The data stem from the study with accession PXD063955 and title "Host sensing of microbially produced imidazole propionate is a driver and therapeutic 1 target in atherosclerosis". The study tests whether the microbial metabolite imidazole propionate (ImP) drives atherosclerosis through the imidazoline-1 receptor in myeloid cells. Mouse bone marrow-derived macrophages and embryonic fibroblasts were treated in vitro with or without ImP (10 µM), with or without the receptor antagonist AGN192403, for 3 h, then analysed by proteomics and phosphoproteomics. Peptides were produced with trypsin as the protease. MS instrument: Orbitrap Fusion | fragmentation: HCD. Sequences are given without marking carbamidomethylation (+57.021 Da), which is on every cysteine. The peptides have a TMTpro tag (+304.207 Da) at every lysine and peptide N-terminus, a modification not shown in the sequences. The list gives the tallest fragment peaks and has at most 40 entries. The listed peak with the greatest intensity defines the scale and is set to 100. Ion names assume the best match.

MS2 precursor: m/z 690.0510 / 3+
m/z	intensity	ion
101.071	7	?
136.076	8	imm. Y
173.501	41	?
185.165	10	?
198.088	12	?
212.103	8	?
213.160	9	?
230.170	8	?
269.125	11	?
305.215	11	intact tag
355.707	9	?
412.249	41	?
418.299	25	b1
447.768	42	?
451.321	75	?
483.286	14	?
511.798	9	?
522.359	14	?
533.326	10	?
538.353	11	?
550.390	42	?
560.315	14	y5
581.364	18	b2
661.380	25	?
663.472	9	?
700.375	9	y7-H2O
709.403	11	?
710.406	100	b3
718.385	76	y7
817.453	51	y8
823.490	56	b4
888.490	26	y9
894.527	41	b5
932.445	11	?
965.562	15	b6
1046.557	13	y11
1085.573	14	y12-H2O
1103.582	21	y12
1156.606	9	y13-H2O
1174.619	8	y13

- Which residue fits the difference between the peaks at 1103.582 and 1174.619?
  The gap equals 71.037 and corresponds to alanine (A), which has a residue mass of 71.037.

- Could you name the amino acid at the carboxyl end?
  Arginine (R).

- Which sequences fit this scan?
  1. IYELAAGGTAVGTGLNTR 99%

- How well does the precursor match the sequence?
  Calculated m/z: 690.0501; error: +1.3 ppm.

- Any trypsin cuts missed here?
  Zero missed sites.